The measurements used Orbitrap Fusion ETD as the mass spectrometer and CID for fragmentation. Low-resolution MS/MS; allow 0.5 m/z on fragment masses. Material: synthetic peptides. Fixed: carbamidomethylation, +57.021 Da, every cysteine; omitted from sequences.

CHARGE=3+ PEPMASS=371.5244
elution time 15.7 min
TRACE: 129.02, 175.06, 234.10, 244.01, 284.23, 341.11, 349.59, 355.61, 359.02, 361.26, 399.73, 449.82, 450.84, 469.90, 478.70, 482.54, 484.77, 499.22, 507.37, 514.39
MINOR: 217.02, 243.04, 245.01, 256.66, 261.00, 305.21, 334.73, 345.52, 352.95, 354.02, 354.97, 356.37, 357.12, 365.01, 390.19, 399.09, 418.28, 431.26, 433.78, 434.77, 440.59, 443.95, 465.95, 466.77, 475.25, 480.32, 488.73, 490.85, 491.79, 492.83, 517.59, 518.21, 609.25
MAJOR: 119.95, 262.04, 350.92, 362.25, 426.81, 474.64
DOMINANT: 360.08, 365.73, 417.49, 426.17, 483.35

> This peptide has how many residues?
Residue count: 9.

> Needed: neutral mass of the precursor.
1111.551 Da; that is (m/z − 1.00728) times 3.

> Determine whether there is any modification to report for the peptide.
Nope.

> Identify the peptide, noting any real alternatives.
FNQNPHLSR (99%)

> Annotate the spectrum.
imm(F) (119.95), y1 (175.06), a2 (234.10), b2-NH3 or y2-NH3 (245.01), b2 or y2 (262.04), y5++ (305.21), y6++ or a3 (362.25), prec-H2O+++ (365.73), b3 (390.19), b7-H2O++ or y7-H2O++ (417.49), b7++ or y7++ (426.17), y8++ (483.35)